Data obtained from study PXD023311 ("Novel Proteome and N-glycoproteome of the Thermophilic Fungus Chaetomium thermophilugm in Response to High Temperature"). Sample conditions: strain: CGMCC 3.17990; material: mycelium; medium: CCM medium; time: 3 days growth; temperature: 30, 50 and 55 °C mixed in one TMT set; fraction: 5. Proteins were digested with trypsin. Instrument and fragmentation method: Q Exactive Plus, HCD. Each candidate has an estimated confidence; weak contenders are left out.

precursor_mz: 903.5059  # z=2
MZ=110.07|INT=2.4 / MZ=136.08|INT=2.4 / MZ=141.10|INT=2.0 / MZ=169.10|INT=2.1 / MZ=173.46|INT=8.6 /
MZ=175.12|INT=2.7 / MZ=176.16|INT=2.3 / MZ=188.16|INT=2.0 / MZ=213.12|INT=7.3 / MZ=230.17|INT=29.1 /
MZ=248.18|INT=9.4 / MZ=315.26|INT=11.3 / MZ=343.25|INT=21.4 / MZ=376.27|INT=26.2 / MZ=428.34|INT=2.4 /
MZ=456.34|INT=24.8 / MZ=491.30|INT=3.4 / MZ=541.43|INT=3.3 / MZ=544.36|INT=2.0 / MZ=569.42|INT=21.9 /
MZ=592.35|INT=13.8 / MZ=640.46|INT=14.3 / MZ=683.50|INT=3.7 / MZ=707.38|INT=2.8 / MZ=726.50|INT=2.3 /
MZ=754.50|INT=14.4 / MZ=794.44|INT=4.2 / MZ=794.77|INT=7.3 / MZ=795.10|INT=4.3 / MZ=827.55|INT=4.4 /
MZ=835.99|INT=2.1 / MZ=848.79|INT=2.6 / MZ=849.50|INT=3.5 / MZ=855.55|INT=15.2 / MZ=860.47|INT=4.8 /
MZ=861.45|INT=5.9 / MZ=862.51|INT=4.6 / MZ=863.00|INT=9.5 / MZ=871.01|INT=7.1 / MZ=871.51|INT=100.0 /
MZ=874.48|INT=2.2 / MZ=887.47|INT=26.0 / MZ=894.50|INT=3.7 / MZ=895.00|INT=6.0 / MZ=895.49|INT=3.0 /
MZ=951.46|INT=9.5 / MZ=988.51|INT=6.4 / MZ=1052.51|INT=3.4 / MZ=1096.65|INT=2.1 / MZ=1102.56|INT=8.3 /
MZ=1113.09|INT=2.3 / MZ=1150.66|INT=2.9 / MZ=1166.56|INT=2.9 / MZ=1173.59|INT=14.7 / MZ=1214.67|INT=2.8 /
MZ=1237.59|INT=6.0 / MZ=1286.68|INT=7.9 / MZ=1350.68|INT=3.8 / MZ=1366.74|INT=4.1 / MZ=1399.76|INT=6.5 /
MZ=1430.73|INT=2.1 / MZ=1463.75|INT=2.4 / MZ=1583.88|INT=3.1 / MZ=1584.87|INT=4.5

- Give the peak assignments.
  376.27 y1 +K(+229.16); 491.30 y2 +D; 592.35 y3 +T; 707.38 y4 +D; 951.46 y6 +PM(+15.99); 1052.51 y7 +T; 1166.56 y8 +N; 1237.59 y9 +A; 1350.68 y10 +I; 1463.75 y11 +L; 343.25 b1 +(+229.16)-I; 456.34 b2 +L; 569.42 b3 +I; 640.46 b4 +A; 754.50 b5 +N; 855.55 b6 +T; 1214.67 b9 +PM(+15.99)D; 1430.73 b11 +TD; 887.47 y6-CH4SO; 988.51 y7-CH4SO; 1102.56 y8-CH4SO; 1173.59 y9-CH4SO; 1286.68 y10-CH4SO; 1399.76 y11-CH4SO; 1150.66 b9-CH4SO; 1366.74 b11-CH4SO; 315.26 a1; 428.34 a2; 541.43 a3; 726.50 a5; 827.55 a6; 871.51 prec-CH4SO(2+); 894.50 prec-H2O(2+); 895.00 prec-NH3(2+); 230.17 intact tag

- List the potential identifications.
  (+229.16)-ILIANTPM(+15.99)DTDK(+229.16)
Confidence: 99%

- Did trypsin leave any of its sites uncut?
  No.

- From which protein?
  T-complex protein 1 subunit beta (CTHT_0000220, G0RXS5, Chaetomium thermophilum), residues 234 to 245.

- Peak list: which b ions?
  b1, b2, b3, b4, b5, b6, b9 and b11.

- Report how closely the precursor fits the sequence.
  Calculation gives m/z 903.5078, hence an error of -2.1 ppm.